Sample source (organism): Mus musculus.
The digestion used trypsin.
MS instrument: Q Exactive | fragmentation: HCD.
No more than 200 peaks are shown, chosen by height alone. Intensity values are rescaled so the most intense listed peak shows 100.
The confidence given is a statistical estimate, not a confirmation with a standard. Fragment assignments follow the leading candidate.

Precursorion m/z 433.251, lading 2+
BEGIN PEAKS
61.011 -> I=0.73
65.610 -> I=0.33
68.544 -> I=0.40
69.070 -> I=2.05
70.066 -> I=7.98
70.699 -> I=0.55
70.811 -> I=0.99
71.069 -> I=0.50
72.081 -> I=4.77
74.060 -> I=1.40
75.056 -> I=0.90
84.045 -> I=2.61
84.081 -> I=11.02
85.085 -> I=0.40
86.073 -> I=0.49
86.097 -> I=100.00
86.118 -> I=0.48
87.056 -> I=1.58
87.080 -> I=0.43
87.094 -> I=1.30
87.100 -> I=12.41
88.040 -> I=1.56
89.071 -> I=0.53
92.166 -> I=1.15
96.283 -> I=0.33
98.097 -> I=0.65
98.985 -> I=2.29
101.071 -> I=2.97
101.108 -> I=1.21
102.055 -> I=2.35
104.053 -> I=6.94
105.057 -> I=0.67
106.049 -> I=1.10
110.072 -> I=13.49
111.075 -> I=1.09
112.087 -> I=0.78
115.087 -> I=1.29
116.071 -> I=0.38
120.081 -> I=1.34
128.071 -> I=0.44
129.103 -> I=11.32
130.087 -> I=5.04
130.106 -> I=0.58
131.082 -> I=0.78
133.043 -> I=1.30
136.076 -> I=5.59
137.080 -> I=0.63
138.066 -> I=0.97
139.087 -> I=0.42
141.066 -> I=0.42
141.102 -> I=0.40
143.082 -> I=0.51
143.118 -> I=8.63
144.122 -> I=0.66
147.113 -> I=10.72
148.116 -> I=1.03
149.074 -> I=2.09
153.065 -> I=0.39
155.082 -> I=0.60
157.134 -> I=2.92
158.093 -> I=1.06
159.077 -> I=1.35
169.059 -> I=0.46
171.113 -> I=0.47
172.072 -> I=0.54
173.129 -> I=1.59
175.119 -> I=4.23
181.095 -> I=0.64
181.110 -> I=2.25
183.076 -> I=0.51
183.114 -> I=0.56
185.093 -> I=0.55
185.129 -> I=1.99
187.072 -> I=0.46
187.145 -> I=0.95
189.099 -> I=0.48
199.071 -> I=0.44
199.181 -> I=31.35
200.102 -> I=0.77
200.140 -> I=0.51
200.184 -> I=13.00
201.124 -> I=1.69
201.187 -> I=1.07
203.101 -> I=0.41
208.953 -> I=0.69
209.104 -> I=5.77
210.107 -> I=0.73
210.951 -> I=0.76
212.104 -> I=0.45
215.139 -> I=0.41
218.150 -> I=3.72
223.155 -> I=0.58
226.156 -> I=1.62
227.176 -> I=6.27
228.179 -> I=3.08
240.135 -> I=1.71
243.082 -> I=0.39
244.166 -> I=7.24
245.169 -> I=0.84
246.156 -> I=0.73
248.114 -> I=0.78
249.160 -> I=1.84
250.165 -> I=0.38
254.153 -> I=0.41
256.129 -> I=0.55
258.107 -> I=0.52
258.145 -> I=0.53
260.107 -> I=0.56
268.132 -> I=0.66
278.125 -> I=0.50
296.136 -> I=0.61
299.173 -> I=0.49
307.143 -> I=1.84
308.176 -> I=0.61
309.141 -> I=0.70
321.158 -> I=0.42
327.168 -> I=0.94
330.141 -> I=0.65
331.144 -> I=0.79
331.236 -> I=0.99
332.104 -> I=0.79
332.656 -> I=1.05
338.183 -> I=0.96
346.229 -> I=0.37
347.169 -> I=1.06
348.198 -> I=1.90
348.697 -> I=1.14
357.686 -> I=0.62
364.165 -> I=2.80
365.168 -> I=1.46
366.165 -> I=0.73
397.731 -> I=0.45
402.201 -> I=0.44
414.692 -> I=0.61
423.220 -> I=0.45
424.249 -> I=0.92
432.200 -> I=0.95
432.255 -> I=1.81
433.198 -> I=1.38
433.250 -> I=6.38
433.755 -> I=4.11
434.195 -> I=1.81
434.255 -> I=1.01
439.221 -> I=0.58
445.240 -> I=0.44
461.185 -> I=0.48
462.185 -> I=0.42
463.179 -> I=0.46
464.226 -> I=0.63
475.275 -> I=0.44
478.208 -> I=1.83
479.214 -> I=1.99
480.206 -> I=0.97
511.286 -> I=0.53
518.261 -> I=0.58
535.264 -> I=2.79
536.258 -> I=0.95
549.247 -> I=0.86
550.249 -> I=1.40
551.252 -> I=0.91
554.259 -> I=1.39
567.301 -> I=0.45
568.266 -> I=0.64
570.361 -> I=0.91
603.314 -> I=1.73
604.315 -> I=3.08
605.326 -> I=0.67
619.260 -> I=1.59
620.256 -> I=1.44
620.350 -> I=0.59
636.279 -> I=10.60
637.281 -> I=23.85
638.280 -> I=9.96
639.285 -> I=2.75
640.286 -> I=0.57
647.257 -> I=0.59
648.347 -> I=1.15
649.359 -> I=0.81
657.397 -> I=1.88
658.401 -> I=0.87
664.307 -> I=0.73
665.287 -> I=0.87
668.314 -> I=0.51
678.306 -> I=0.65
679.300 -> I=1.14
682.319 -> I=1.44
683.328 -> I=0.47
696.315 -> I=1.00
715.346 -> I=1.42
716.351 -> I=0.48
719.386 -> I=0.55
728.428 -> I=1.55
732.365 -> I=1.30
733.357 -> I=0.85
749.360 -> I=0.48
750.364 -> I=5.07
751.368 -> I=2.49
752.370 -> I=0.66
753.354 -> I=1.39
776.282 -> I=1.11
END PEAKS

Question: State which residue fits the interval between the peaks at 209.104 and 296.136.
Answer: The residue matching the gap of 87.032 is serine (S), residue mass 87.032.

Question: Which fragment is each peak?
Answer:
147.11: y1
218.15: y2
331.24: y3
570.36: y6
657.40: y7
728.43: y8
209.10: b2
296.14: b3
464.23: b5
535.26: b6
268.13: b6 2+
648.35: b7
719.39: b8
129.10: y1-H2O
130.09: y1-NH3
200.14: y2-H2O
201.12: y2-NH3
278.13: b3-H2O
181.11: a2
620.35: a7
424.25: precursor-H2O 2+
433.25: precursor 2+
115.09: internal-AA-CO
131.08: internal-AS-CO
141.07: internal-AS-H2O
143.08: internal-AA
157.13: internal-AL-CO
159.08: internal-AS
185.09: internal-SP
185.13: internal-AL
240.14: internal-PAA
256.13: internal-ASP
327.17: internal-ASPA
70.07: imm. P
84.08: imm. K-NH3
86.10: imm. L/I
101.11: imm. K
110.07: imm. H
71.07: imm. P iso1
85.09: imm. K-NH3 iso1
111.08: imm. H iso1
130.11: y1-H2O iso1
148.12: y1 iso1
210.11: b2 iso1
433.76: precursor 2+ iso1
434.26: precursor 2+ iso2
658.40: y7 iso1

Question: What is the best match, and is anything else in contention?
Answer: HASPAALAK
Conf.: almost certain
Probable second peptide in the scan: IISANGC[+57.0215]K/2 at m/z 431.73, with b2 227.18, y2 307.14, y3 364.17, y4 478.21, y5 549.25, y6 636.28, y7 749.36